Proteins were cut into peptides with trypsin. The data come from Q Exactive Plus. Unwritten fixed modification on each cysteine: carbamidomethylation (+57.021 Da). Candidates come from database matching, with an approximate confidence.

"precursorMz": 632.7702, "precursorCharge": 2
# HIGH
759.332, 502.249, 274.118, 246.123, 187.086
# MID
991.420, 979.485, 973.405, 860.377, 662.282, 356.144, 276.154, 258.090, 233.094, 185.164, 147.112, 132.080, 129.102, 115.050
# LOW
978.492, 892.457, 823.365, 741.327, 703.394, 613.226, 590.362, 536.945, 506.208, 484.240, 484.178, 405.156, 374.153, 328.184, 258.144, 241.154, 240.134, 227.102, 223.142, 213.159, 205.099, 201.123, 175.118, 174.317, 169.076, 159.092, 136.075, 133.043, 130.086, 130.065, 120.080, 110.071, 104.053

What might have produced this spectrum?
{"SWMTPCPEEK": "confident, 99%"}

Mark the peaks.
147.112 [y1], 276.154 [y2], 502.249 [y4], 662.282 [y5], 759.332 [y6], 860.377 [y7], 991.420 [y8], 274.118 [b2], 405.156 [b3], 506.208 [b4], 129.102 [y1-H2O], 130.086 [y1-NH3], 258.144 [y2-H2O], 484.240 [y4-H2O], 741.327 [y6-H2O], 973.405 [y8-H2O], 246.123 [a2], 205.099 [MT-CO internal], 227.102 [PE internal], 233.094 [MT internal], 258.090 [PC internal], 356.144 [PEE internal], 613.226 [PCPEE internal], 104.053 [imm. M], 133.043 [imm. C(cam)], 159.092 [imm. W]

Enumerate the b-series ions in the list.
b2, b3 and b4.

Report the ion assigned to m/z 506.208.
The peak at m/z 506.208 belongs to b4, i.e. the first 4 residues (SWMT), charge 1+.

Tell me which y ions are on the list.
y1, y2, y4, y5, y6, y7 and y8.

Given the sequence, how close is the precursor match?
The theoretical m/z is 632.7705, which gives an error of -0.4 ppm.